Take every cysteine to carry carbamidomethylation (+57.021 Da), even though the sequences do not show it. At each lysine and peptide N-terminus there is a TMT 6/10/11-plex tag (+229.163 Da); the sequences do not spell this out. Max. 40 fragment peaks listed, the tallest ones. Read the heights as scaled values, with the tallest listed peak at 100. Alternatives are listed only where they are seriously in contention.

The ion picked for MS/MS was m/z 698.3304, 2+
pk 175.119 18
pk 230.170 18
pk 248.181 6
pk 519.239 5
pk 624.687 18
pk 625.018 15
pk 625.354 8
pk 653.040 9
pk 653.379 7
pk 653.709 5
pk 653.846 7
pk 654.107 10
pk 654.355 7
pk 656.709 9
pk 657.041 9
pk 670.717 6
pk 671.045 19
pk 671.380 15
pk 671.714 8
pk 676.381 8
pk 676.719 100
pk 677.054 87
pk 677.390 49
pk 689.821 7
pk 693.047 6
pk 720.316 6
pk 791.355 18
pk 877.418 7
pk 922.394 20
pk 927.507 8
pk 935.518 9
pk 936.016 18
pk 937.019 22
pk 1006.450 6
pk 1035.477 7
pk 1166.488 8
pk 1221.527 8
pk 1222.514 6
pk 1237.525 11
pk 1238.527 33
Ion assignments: y1 175.12; cleaved tag 230.17; b2 519.24; precursor-NH3 2+ 689.82; b4 720.32; b5 791.36; y8 877.42; b6 922.39; y9 1006.45; b7 1035.48; b9 1221.53
Candidate peptides:
1) CENSAMLGER | 99%
Matched intensity: 19%; Bonds covered: 7 of 9; Neutral mass: 1394.646 Da; Residues the ladder does not order: N3-S4, G8-E9

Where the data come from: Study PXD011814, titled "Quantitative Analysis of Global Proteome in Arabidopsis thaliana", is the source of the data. Species sampled: Arabidopsis thaliana. Recorded for this sample: material: seedling. The digesting enzyme was trypsin. Instrument and fragmentation method: Q Exactive, HCD.